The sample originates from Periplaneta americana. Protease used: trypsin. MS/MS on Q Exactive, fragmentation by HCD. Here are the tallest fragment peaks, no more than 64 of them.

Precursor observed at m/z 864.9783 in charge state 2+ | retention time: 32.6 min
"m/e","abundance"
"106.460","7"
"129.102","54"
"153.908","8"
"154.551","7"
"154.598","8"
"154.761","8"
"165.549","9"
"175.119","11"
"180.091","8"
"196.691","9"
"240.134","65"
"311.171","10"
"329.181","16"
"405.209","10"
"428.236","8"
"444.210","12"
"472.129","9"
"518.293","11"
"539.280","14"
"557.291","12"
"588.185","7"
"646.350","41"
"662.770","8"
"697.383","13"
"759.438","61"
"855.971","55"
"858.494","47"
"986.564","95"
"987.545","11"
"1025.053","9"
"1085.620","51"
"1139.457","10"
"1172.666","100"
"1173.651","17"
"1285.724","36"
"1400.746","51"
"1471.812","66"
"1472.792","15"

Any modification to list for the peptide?
Negative.

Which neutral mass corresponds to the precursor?
The neutral mass is 1727.942 Da, from (m/z − 1.00728) × 2.

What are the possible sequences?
{"EKADLSVQVIQLTER": "near certain, 99%"}

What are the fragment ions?
ion	m/z
y1	175.119
b2-H2O	240.134
b3-H2O	311.171
b3	329.181
y3	405.209
b4	444.210
y4	518.293
b5-H2O	539.280
b5	557.291
y5	646.350
y6	759.438
parent-H2O++	855.971
y7	858.494
y8	986.564
y9	1085.620
y10	1172.666
y13	1471.812